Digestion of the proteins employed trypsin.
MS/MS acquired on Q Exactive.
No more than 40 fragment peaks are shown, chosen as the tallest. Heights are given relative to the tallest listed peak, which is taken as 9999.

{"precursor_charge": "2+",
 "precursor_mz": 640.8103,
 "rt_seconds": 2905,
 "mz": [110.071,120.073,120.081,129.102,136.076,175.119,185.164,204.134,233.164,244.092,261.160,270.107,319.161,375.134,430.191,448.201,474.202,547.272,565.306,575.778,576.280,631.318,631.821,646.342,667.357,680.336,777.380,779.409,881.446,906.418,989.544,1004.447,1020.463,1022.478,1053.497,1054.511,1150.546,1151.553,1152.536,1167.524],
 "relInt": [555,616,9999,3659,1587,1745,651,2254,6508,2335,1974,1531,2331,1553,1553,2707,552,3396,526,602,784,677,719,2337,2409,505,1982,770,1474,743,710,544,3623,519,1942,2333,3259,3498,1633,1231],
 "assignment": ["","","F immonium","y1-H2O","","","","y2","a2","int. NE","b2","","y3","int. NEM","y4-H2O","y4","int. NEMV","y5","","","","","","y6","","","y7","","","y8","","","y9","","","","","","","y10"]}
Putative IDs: {"LFNEMVVEN[Deamidated]GK": 0.99}
Molecular formula: C56H89N13O19S
Precursor mass error: -4.5 ppm
Matched intensity: 62%
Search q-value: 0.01